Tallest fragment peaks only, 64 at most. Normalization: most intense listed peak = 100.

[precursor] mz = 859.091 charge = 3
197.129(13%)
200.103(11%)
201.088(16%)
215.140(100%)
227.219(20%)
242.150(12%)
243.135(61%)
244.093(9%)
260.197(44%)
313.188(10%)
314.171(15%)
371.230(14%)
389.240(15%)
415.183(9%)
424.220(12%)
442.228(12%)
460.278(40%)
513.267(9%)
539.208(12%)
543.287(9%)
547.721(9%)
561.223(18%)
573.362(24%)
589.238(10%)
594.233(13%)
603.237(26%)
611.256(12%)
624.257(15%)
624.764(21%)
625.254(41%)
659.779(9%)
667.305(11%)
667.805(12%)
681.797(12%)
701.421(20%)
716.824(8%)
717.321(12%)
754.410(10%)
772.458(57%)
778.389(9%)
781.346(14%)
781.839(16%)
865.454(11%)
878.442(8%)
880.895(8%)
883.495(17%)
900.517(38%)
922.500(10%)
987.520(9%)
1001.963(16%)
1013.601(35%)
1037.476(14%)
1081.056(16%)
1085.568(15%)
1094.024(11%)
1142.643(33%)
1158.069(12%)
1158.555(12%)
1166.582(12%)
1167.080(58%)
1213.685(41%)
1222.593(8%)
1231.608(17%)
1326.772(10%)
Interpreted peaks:
m/z 260.197: y2
m/z 389.240: y3
m/z 460.278: y4
m/z 573.362: y5
m/z 701.421: y6
m/z 772.458: y7
m/z 900.517: y8
m/z 1013.601: y9
m/z 1142.643: y10
m/z 1213.685: y11
m/z 1326.772: y12
m/z 1081.056: y19^2
m/z 1167.080: y21^2
m/z 1231.608: y22^2
m/z 243.135: b2
m/z 415.183: b4
m/z 561.223: b10^2
m/z 625.254: b11^2
m/z 681.797: b12^2
m/z 717.321: b13^2
m/z 781.839: b14^2
m/z 1001.963: b18^2
m/z 1094.024: b20^2
m/z 1158.555: b21^2
m/z 371.230: y3-H2O
m/z 883.495: y8-NH3
m/z 1158.069: y21-H2O^2
m/z 1222.593: y22-H2O^2
m/z 215.140: a2
m/z 200.103: internal QA
m/z 201.088: internal AE
m/z 242.150: internal QI
m/z 244.093: internal DQ
m/z 313.188: internal QIA
m/z 314.171: internal IAE
Putative peptide: LEGDSTELHDQIAELQAQIAELK + an aluminium ion in place of three protons (+23.958 Da) (site open)
Confidence: 0.90
Other possibilities: none found
Protein match: Myosin-9 isoform X1 (myh9b, A0AC58J082)
Protein positions: 1056-1078
Taxon: Danio rerio
Measured neutral mass: 2574.251 Da

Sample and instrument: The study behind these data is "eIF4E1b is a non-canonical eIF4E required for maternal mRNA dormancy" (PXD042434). The material is from Danio rerio. Protein cleavage by trypsin. The method of fragmentation was HCD.